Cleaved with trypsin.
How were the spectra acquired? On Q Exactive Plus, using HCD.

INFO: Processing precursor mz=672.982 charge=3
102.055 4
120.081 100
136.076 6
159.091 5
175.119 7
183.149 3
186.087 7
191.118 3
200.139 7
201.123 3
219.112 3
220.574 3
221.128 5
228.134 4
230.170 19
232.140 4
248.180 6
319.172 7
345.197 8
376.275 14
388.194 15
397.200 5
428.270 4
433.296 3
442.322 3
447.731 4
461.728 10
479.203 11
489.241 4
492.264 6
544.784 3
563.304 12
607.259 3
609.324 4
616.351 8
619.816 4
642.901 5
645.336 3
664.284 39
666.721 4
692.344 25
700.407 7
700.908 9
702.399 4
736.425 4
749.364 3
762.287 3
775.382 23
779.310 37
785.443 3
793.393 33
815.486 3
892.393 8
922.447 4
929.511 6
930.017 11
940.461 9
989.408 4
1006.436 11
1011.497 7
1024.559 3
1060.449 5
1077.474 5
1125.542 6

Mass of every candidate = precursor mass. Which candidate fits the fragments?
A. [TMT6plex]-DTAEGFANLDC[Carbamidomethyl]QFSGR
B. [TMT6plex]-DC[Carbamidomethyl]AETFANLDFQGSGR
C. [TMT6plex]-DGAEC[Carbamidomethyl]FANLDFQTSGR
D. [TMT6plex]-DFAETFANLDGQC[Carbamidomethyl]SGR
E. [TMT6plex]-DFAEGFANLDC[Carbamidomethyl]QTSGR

Answer: D
The b and y ions that match come to 4 for A, 4 for B, 4 for C, 18 for D and 8 for E.

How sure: very high
Fragment assignments:
- 102.055: imm E
- 120.081: imm F
- 175.119: y1
- 186.087: internal-AN
- 191.118: internal-FA-CO
- 200.139: internal-NL-CO
- 219.112: internal-FA
- 228.134: internal-NL
- 230.170: cleaved tag
- 232.140: y2
- 319.172: y3
- 345.197: b1
- 479.203: y4
- 492.264: b2
- 563.304: b3
- 607.259: y5
- 664.284: y6
- 692.344: b4
- 762.287: y7-NH3
- 775.382: b5-H2O
- 779.310: y7
- 793.393: b5
- 892.393: y8
- 922.447: b6-H2O
- 940.461: b6
- 989.408: y9-NH3
- 1006.436: y9
- 1011.497: b7
- 1060.449: y10-NH3
- 1077.474: y10
- 1125.542: b8